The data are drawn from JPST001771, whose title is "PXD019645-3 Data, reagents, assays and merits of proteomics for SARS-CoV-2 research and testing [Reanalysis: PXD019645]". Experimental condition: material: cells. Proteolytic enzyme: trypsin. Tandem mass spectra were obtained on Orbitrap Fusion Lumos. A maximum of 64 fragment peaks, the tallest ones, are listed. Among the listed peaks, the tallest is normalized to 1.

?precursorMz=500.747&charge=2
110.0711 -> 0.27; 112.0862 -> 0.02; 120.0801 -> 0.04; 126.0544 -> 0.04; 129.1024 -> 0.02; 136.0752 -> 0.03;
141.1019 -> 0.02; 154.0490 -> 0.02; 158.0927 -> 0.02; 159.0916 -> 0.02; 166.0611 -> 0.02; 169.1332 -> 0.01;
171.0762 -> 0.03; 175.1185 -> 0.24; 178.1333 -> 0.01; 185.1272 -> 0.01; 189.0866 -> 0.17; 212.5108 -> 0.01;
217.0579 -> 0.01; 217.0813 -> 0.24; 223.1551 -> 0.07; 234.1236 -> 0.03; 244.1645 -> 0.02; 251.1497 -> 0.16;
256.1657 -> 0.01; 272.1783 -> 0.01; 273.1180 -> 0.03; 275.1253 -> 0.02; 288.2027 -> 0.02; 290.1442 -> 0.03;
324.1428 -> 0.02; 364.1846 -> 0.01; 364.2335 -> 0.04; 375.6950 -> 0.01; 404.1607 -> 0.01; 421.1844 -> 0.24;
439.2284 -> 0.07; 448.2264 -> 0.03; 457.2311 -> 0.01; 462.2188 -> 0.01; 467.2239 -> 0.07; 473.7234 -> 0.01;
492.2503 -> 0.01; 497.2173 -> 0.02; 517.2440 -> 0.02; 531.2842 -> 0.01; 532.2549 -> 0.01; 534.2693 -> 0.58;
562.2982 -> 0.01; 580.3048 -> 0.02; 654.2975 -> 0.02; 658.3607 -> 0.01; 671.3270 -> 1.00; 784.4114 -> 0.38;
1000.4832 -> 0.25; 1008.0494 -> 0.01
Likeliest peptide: SELHLMDR [confident, 99%]
Modified residues: none; Elemental formula: C41H69N13O14S; Explained intensity: 88%; Bonds covered: 7 of 7; Measured neutral mass: 999.479 Da
Peak labels: 110.0711 [imm H], 112.0862 [imm R-NH3], 158.0927 [y1-NH3], 175.1185 [y1], 189.0866 [a2], 217.0813 [b2], 223.1551 [LH-CO internal], 251.1497 [LH internal], 273.1180 [y2-NH3], 290.1442 [y2], 364.2335 [LHL internal], 404.1607 [y3-NH3], 421.1844 [y3], 439.2284 [a4], 448.2264 [y7-H2O++], 457.2311 [y7++], 467.2239 [b4], 497.2173 [HLMD internal], 517.2440 [y4-NH3], 534.2693 [y4], 562.2982 [b5-H2O], 580.3048 [b5], 654.2975 [y5-NH3], 671.3270 [y5], 784.4114 [y6], 1000.4832 [precursor]